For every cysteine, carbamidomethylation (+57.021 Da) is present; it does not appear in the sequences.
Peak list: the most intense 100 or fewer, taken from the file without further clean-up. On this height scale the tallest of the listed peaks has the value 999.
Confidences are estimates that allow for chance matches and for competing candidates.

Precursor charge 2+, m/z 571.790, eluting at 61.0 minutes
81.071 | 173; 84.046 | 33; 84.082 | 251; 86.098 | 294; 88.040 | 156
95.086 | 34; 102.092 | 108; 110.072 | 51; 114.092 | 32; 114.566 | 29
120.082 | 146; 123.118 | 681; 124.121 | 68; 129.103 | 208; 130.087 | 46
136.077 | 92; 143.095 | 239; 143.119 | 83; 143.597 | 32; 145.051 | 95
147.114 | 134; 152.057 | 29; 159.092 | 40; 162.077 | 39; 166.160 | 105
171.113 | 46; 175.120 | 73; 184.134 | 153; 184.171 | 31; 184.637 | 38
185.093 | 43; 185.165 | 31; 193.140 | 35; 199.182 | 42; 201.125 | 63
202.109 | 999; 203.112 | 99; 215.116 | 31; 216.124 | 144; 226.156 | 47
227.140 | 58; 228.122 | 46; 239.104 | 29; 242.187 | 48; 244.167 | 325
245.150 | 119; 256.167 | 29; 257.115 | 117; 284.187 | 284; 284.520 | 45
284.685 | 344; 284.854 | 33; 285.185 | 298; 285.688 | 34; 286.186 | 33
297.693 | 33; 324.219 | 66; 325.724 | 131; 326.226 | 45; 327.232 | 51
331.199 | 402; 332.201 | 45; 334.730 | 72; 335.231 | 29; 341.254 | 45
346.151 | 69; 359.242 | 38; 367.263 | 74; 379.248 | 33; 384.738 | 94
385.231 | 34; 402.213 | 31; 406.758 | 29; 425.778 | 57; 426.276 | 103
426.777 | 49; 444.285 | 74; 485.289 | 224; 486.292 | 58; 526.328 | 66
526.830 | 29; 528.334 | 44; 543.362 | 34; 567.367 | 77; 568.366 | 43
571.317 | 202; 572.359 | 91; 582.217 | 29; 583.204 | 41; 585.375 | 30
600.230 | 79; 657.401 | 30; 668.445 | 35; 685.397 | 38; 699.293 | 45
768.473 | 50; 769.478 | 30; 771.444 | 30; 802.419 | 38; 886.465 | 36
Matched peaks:
y3	331.199
y2	244.167
imm L/I	86.098
imm K-NH3	84.082
y1-H2O	129.103
imm D	88.040
y1	147.114
b2	257.115
y4-H2O	426.276
b5	600.230
y4	444.285
y5-NH3	526.328
y2-NH3	227.140
y2-H2O	226.156
y1-NH3	130.087
b6	699.293
y3 iso1	332.201
b5-NH3	583.204
y8	886.465
a1	114.092
y6	657.401
y7	771.444
b5-H2O	582.217
b2-H2O	239.104
Top hit: (fo)-LDDNNVISPK
Posterior probability: 85%
Close rivals: none of these, 15%
Formula: C48H79N13O19
Matched intensity: 27%
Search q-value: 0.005
Species: Ectocarpus siliculosus
Neutral mass: 1141.565 Da
Order not fixed by the main ion series: L1-D2

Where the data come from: The sample originates from Ectocarpus siliculosus. Conditions of this sample: strain: Ec32; material: histones from isolated nuclei; extract: acid-extracted histones, SDS-PAGE gel band, protease digest. Protein digestion was performed with trypsin. Mass spectrometer Q Exactive HF-X, fragmentation HCD.